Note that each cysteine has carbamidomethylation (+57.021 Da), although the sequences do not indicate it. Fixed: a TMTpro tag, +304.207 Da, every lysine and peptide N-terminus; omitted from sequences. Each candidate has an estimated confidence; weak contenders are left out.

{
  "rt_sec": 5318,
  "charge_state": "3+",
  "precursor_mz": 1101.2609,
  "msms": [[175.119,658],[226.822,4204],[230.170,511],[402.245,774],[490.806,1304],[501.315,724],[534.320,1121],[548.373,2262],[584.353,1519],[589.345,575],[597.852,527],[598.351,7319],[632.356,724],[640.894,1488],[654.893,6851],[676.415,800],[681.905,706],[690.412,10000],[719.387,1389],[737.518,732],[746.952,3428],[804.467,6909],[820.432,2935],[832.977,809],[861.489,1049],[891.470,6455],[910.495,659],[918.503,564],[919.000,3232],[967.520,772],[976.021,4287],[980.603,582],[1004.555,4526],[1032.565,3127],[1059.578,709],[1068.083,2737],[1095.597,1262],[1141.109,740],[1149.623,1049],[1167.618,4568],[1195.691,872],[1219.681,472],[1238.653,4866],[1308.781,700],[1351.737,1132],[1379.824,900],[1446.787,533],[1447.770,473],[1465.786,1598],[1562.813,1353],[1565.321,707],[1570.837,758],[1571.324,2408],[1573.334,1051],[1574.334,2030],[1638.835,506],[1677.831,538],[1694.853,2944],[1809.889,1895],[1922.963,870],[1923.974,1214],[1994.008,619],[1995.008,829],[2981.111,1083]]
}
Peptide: KNESQLALDGGDNLAYIATSMVNLR
Confidence: 0.99
Other candidates: nothing close
Molecular formula: C130[13C]14H239N35[15N]4O46S | Calculated mass: 3300.7633 Da | Cleavages seen: 22 of 24 | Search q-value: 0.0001 | Measured neutral mass: 3300.761 Da | Order not shown by the fragments: N2-E3, N23-L24
Peak annotations: y1 +R = 175.119; y3 +NL = 402.245; y4 +V = 501.315; y5 +M = 632.356; y6 +S = 719.387; y7 +T = 820.432; y8 +A = 891.470; y9 +I = 1004.555; y10 +Y = 1167.618; y11 +A = 1238.653; y12 +L = 1351.737; y13 +N = 1465.786; y16 +GGD = 1694.853; y17 +D = 1809.889; y18 +L = 1922.963; y19 +A = 1994.008; b1 +K = 737.518; b3 +NE = 980.603; b3^2 = 490.806; b4^2 +S = 534.320; b5 +Q = 1195.691; b5^2 = 598.351; b6 +L = 1308.781; b6^2 = 654.893; b7 +A = 1379.824; b7^2 = 690.412; b8^2 +L = 746.952; b9^2 +D = 804.467; b10^2 +G = 832.977; b11^2 +G = 861.489; b12^2 +D = 919.000; b13^2 +N = 976.021; b14^2 +L = 1032.565; b15^2 +A = 1068.083; b16^2 +Y = 1149.623; y13-18 = 1447.770; y14-18 = 1562.813; y16-17 = 1677.831; b5-18^2 = 589.345; b12-17^2 = 910.495; b15-17^2 = 1059.578; b16-17^2 = 1141.109; parent-17^3 = 1095.597; y18 13C = 1923.974; y19 13C = 1995.008

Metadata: The proteins were cleaved with trypsin. The instrument was Orbitrap Fusion Lumos.